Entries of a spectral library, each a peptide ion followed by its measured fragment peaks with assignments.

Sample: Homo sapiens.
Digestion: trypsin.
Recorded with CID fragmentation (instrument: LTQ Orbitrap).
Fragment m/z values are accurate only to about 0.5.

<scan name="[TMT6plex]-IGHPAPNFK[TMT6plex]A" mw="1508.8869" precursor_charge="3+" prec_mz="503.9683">
<m_z>212.11 269.19 304.12 305.14 317.79 339.34 353.29 359.17 359.95 376.31 394.83 400.39 401.95 402.68 403.36 447.22 448.19 458.92 471.91 486.13 487.44 493.27 494.82 495.51 498.07 509.09 532.29 537.28 538.34 581.44 594.32 595.31 677.10 699.06 702.26 703.36 704.24 705.38 706.50 708.34 781.34 805.44 806.51</m_z>
<i>5 1 5 2 5 11 26 3 1 1 10 1 2 2 100 5 2 3 1 1 23 1 2 1 7 1 1 21 3 6 8 3 3 2 2 4 4 42 12 3 1 16 6</i>
<ann>"" "" "" "" "b4^2" "" "b5^2" "" "" "" "y5-NH3^2" "" "" "" "y5^2" "y2" "y2+i" "b7^2" "" "" "y7^2" "" "" "" "" "" "" "b3" "b3+i" "" "y3" "y3+i" "" "" "" "" "" "b5" "b5+i" "y4" "" "y5" "y5+i"</ann>
</scan>
ID confidence: secure, 99%

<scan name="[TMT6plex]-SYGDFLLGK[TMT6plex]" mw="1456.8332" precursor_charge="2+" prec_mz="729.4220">
<m_z>230.14 317.14 376.17 433.23 434.19 452.23 480.26 537.23 539.22 546.32 547.20 555.33 564.76 617.41 638.26 639.22 640.12 642.08 651.28 652.20 653.36 657.39 659.49 690.04 704.46 707.47 708.41 711.37 714.49 715.99 717.48 720.48 721.76 799.18 800.17 801.42 802.61 806.64 808.16 884.47 893.67 903.39 912.42 913.37 919.19 920.04 921.51 957.34 978.51 979.52 1025.53 1026.35 1082.50 1141.53 1142.54 1228.61 1229.61 1282.56 1283.58 1299.67 1300.65 1301.61 1303.33 1304.11</m_z>
<i>12 7 11 37 6 4 7 7 9 27 4 6 4 4 4 15 4 4 10 100 10 7 17 4 3 7 3 4 3 35 3 21 4 17 6 31 7 98 4 5 5 4 25 4 5 3 8 4 17 5 24 6 13 17 5 14 4 6 4 39 44 12 4 4</i>
<ann>"" "b1" "y1" "y2" "y2+i" "a2" "b2" "b3" "" "y3" "y3+i" "" "" "" "" "" "" "" "" "b4" "b4+i" "" "y4" "" "" "" "" "" "" "" "" "parent-H2O^2" "" "b5" "b5+i" "" "" "y5" "" "a6" "" "y6-H2O" "b6" "b6+i" "" "" "y6" "" "y7" "y7+i" "b7" "b7+i" "b8" "y8" "y8+i" "" "" "" "" "" "" "" "" ""</ann>
</scan>
ID confidence: secure, 99%